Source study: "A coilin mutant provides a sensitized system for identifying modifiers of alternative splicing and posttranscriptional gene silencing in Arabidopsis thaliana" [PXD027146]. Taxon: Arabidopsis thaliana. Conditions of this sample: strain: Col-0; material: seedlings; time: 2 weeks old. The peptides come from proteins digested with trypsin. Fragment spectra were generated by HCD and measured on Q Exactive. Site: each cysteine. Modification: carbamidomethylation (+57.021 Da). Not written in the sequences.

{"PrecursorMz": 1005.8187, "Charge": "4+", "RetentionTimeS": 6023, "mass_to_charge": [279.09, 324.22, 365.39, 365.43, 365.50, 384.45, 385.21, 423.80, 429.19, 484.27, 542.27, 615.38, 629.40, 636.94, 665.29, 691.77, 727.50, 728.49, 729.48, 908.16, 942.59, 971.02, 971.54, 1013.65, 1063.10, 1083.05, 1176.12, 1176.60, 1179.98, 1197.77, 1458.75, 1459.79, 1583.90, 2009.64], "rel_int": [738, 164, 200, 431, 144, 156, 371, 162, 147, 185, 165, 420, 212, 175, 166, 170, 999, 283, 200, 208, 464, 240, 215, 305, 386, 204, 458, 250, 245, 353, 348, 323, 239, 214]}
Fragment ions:
324.22,internal PIL
385.21,b4
484.27,b5
629.40,y5
728.49,y6
942.59,y8
971.02,y17(2+)
1013.65,y9
1063.10,y19(2+)
1197.77,y11
1458.75,b14
1583.90,y14
Best hit: DLVGVLEDAIRGGYPILIIAEDIEQEALATLVVNKLR via the M+1 peak
Conf.: fairly confident
Formula: C181H304N46O56
Calculated mass: 4018.2354 Da
Cleavages seen: 11 of 36
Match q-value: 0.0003
Precursor neutral mass: 4019.246 Da (M+1 peak)